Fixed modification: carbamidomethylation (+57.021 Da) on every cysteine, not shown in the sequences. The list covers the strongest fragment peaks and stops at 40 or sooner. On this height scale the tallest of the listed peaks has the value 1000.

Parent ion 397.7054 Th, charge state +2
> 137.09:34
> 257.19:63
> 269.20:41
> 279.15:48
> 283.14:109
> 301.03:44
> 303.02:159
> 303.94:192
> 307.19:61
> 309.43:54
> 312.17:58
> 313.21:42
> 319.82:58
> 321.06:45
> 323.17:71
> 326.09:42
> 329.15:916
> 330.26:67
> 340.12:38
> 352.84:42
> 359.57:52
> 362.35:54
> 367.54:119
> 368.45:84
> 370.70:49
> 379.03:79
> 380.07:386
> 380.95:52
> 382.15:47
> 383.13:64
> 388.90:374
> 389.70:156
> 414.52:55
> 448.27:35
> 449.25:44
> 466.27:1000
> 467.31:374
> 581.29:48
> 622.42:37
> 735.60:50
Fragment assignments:
ion	m/z
y4	466.27
y5	581.29
a3	301.03
y3 or b3	329.15
precursor-H2O 2+	388.90
y4 13C	467.31
Peptide: RGDHPGR (confidence 0.90)
Precursor error: +2.4 ppm
Bond coverage: 2 of 6
Precursor neutral mass: 793.396 Da
Residues the ladder does not order: R1-G2, H4-R7

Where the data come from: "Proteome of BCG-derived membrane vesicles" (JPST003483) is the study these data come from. The specimen is from Mycobacterium tuberculosis variant bovis BCG. Recorded for this sample: strain: BCG; material: membrane vesicles; extract: SDS-PAGE in-gel tryptic digest. The digesting enzyme was trypsin. Data were collected on LTQ Orbitrap Velos Pro. Fragment tolerance: 0.5 m/z.